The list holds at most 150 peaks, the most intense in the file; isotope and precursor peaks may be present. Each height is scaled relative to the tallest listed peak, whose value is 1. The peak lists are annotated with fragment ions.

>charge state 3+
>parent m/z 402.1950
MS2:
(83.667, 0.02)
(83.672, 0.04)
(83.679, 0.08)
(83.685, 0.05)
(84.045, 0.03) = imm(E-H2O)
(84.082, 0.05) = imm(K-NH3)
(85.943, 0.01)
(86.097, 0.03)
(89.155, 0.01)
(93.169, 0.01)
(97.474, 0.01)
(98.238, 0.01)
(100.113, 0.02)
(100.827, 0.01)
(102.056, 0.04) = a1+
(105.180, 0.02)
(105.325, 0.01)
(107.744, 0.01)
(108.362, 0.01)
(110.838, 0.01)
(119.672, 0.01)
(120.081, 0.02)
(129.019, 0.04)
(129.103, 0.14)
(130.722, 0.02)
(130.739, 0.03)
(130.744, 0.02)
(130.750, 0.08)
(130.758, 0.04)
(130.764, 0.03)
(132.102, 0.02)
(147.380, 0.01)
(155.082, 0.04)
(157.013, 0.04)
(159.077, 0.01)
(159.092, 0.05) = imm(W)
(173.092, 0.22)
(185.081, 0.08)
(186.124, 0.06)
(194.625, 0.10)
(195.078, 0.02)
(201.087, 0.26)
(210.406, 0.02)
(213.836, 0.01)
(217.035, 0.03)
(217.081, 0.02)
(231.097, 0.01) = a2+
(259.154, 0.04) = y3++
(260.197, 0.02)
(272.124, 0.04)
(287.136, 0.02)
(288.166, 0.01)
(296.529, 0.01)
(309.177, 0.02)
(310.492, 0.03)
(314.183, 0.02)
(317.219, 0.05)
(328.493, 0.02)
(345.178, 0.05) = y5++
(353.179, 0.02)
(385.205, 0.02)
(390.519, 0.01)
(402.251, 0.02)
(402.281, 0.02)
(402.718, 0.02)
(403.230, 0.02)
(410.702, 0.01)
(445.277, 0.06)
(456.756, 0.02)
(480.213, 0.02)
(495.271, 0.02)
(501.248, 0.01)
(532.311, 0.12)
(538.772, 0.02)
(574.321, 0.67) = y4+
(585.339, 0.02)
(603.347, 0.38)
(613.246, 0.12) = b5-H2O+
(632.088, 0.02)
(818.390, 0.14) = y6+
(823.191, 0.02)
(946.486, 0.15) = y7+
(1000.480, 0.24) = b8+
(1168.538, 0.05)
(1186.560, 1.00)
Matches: {"EEKEDGRRW": "99%"}
Modifications: none; Theoretical neutral mass: 1203.5632 Da; Share of listed intensity explained: 29%; Organism: Homo sapiens; Order taken from the database: none

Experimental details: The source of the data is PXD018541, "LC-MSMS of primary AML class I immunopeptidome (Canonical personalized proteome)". This sample is of Homo sapiens origin. Sample conditions: material: xenograft tumor from NSG mouse; clinical group: acute myeloid leukemia; extract: MHC class I peptides. There was no protease digestion in this experiment. Tandem mass spectra were obtained on Q Exactive HF.